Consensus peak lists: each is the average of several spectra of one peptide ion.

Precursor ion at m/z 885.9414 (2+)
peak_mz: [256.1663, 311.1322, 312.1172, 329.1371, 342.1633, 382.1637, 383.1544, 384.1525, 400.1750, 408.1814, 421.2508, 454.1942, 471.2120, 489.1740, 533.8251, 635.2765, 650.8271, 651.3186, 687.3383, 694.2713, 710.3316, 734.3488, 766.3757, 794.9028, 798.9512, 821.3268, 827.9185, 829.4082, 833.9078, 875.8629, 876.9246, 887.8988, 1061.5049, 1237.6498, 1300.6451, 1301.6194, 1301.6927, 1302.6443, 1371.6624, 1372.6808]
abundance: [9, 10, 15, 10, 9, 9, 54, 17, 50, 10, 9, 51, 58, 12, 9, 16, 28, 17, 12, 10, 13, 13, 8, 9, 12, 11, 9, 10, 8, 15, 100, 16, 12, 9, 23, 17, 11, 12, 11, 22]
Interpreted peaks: 635.2765 (y(5)), 734.3488 (y(6) +V), 1061.5049 (y(9) +EVV), 1300.6451 (y(12) +PAA), 650.8271 (y(12)++), 1371.6624 (y(13) +A), 329.1371 (b(3) +QEA), 400.1750 (b(4) +A), 471.2120 (b(5) +A), 710.3316 (b(8) +PAA), 1237.6498 (b(13)), 311.1322 (b(3)-H2O), 312.1172 (b(3)-NH3), 382.1637 (b(4)-H2O), 383.1544 (b(4)-NH3), 454.1942 (b(5)-NH3), 876.9246 (precursor-H2O++), 489.1740 (TEEE internal), 384.1525 (b(4)-NH3 13C), 651.3186 (y(12)++ 13C)
Suggested sequence: QEAAAPAAEVVVTEEEK
Assignment confidence: 90%
Elemental formula: C75H123N19O30
Calculated monoisotopic mass: 1769.8683 Da
Order not shown by the fragments: Q1-A3, P6-A8, E9-V11, E14-K17

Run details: The origin of the sample is Zea mays. Precursors were fragmented using CID.